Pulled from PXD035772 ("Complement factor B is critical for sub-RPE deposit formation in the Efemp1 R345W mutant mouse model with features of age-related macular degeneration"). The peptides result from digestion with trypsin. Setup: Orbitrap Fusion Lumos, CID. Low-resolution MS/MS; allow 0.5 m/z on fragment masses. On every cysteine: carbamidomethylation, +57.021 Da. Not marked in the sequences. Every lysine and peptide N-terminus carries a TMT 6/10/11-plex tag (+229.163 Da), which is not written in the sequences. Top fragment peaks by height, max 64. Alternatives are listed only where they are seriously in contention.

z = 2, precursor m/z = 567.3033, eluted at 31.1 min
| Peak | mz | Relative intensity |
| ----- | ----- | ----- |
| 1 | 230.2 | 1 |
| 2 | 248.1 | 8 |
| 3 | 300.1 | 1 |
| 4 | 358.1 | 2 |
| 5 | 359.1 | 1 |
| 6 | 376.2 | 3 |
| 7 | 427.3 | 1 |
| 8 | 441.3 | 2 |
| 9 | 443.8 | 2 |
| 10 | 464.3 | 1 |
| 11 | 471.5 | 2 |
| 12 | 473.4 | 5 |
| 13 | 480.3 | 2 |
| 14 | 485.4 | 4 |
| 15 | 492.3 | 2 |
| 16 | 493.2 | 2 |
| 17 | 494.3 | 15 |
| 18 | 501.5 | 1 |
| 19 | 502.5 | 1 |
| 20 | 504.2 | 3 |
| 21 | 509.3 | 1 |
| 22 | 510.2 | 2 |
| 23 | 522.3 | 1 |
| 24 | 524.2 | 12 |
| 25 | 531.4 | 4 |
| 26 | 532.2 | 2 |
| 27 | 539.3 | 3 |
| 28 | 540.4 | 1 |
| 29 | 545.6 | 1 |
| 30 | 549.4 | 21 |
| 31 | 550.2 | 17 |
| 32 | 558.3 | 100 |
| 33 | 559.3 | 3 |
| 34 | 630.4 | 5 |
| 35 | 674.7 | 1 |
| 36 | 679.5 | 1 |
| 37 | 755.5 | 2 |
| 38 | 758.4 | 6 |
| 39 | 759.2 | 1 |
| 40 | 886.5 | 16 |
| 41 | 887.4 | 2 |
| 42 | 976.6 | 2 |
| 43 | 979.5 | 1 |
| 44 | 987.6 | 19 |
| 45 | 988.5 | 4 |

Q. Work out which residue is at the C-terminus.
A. The residue is glutamine (Q).

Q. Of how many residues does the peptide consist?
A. Its length is 8 residues.

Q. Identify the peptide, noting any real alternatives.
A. GLTEQQTQ
ID confidence: 99%
Could also be: none

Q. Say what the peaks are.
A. 248.1: y2, 376.2: y3, 473.4: a3, 504.2: y4, 558.3: prec-18^2, 630.4: b4, 758.4: b5, 886.5: b6, 887.4: b6 iso1, 987.6: b7, 988.5: b7 iso1

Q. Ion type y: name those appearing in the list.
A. y2, y3 and y4.